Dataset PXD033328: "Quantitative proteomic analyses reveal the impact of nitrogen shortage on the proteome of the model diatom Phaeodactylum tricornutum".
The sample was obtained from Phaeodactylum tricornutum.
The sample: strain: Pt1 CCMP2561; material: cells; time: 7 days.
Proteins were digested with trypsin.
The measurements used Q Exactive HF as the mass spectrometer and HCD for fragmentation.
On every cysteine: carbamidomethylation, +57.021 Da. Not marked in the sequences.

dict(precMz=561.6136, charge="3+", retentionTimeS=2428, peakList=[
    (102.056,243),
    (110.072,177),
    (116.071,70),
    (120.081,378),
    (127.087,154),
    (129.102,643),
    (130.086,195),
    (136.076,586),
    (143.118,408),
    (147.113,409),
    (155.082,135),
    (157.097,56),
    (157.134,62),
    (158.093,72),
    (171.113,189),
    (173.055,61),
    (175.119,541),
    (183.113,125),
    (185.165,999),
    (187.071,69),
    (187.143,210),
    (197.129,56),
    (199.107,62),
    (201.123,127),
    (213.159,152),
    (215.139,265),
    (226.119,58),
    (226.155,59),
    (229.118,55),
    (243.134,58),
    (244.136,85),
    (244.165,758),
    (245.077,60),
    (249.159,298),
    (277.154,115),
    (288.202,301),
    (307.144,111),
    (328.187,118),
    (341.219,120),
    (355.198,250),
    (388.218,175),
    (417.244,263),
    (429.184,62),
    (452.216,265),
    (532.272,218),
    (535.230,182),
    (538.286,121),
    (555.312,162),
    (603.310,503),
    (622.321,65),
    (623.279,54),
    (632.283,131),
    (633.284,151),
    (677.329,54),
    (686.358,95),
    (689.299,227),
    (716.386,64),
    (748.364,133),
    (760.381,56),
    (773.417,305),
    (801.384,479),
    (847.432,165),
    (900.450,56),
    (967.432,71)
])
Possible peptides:
- LGEDHATSVGLADEIR (prob. 99%)
Modifications: none
Theoretical neutral mass: 1681.8271 Da
Backbone bonds with an ion: 9 of 15
Taxon: Phaeodactylum tricornutum
Observed mass: 1681.819 Da
Identified fragments: imm. E 102.056, imm. H 110.072, a2 143.118, y1-NH3 158.093, b2 171.113, y1 175.119, y2 288.202, int. VGLA 341.219, y3 417.244, y4 532.272, y5 603.310, b6 623.279, y6 716.386, y14-NH3++ 748.364, y7 773.417, b10 967.432